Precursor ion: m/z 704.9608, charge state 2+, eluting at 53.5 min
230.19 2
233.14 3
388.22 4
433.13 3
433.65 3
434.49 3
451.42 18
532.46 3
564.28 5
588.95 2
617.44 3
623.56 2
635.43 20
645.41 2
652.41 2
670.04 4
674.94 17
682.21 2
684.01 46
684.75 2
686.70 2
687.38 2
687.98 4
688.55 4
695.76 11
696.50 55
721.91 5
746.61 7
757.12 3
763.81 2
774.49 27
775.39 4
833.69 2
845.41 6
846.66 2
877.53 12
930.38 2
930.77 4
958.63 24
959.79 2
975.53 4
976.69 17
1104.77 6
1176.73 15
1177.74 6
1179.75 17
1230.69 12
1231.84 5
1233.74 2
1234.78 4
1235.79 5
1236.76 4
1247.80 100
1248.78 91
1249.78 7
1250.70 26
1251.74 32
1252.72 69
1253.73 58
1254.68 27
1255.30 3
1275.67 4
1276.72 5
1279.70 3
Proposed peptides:
- (tmtpro)-ARLEALK(tmtpro) | 95%
Molecular formula: C51[13C]14H115N13[15N]4O16 | Mass error: +0.8 ppm | Bond coverage: 5 of 6 | Precursor neutral mass: 1407.907 Da
Ions assigned: 774.49 = b4; 958.63 = b6; 635.43 = y3; 451.42 = y1; 877.53 = y5; 695.76 = prec-H2O^2+; 845.41 = b5; 564.28 = y2; 775.39 = b4 M+1; 532.46 = b2; 645.41 = b3; 959.79 = b6 M+1

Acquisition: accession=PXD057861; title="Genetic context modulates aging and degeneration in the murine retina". The sample analysed here came from Mus musculus. Experimental condition: material: retina; mixed conditions: nine mouse strains at 4, 12 and 18 months, both sexes, plus pooled carrier channel. Digestion of the proteins employed trypsin. Spectra were recorded on Orbitrap Eclipse using CID fragmentation. Expect fragment mass errors of up to 0.5 m/z.